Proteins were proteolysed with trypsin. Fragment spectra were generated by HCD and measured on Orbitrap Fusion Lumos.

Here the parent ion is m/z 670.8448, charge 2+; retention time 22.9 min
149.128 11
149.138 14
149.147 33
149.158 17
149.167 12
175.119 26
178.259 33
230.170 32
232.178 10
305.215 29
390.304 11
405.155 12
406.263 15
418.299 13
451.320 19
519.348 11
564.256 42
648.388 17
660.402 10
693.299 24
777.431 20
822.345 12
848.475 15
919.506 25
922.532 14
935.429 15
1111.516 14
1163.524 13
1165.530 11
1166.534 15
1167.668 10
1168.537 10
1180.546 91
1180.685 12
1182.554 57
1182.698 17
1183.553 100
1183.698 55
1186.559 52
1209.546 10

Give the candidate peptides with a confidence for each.
[TMTpro]-TIEEAAC[Carbamidomethyl]SR (very strong)

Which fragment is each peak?
175.12 y1, 305.22 cleaved tag, 405.16 y3-NH3, 406.26 b1, 519.35 b2, 564.26 y5, 648.39 b3, 693.30 y6, 777.43 b4, 822.35 y7, 848.48 b5, 919.51 b6, 935.43 y8

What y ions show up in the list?
y1, y5, y6, y7 and y8.